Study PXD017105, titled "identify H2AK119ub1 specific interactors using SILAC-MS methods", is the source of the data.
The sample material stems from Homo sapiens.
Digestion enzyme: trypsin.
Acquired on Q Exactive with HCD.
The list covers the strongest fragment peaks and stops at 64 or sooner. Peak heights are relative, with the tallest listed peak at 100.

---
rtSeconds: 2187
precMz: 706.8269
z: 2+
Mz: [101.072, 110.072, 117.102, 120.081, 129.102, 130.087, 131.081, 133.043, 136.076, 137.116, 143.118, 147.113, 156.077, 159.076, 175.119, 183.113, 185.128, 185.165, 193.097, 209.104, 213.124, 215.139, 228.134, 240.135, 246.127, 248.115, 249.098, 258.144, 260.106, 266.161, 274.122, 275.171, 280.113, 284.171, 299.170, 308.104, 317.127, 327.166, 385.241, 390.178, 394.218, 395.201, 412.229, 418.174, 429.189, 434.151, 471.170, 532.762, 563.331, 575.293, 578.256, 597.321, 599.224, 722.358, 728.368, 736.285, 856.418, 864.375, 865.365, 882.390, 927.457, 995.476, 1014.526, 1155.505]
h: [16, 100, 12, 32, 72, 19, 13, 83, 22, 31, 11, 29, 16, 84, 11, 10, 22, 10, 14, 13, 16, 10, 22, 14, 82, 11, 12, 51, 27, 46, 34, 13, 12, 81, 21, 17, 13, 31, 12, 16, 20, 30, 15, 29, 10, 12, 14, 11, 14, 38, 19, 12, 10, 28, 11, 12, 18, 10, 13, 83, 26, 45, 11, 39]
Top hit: TGVC(cam)IC(cam)FYQHK
Conf.: very high
Share of listed intensity explained: 75%
Protein: Nucleolar RNA helicase 2 (DDX21, Q9NR30)
Species: Homo sapiens
Observed mass: 1411.639 Da
Residues whose order the peaks leave open: T1-G2
Ions assigned:
101.072 Imm-Q
110.072 Imm-H
120.081 Imm-F
129.102 y1-H2O
130.087 y1-NH3
131.081 a2
133.043 Imm-C(cam)
136.076 Imm-Y
147.113 y1
159.076 b2
240.135 b3-H2O
246.127 internal-C(cam)I-CO
258.144 b3
260.106 internal-VC(cam)
266.161 y2-H2O
274.122 internal-C(cam)I
280.113 internal-C(cam)F-CO
284.171 y2
308.104 internal-C(cam)F
317.127 internal-GVC(cam)
390.178 a4
394.218 y3-H2O
395.201 y3-NH3
412.229 y3
418.174 b4
429.189 internal-YQH
434.151 internal-C(cam)IC(cam)
471.170 internal-C(cam)FY
575.293 y4
578.256 y8++
599.224 internal-C(cam)FYQ
722.358 y5
865.365 y6-NH3
882.390 y6
995.476 y7
1155.505 y8